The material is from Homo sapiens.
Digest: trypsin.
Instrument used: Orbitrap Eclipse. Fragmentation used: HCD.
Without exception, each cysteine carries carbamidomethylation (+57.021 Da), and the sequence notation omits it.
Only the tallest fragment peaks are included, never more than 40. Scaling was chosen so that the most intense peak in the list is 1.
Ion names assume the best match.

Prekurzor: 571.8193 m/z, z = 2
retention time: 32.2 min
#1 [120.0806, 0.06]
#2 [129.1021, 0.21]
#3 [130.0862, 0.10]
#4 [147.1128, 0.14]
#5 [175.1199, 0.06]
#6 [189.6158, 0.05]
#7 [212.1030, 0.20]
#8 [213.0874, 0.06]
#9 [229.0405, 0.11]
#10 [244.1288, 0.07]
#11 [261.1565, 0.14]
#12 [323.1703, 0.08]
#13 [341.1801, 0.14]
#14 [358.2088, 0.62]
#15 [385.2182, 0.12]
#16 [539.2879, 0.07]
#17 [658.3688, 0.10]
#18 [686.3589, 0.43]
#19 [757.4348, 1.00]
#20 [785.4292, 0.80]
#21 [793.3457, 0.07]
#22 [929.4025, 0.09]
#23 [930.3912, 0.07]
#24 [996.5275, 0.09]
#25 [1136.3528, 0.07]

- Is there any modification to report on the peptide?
  Nope.

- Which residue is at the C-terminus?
  K (lysine).

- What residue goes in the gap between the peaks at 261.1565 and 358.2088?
  Observed 97.0523, residue mass 97.0528, matched to proline (P).

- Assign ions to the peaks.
  y1 147.1128, y2 261.1565, y3 358.2088, b3 385.2182, b5 539.2879, b6 686.3589, b7 785.4292, b9 996.5275, y1-18 129.1021, y1-17 130.0862, y2-17 244.1288, y3-17 341.1801, a6 658.3688, a7 757.4348, internal PN 212.1030, Imm-F 120.0806

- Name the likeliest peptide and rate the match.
  RVEPGFVPNK, probability 99%

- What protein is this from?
  Serine/threonine-protein kinase 32C (STK32C, Q86UX6), residues 365 to 374.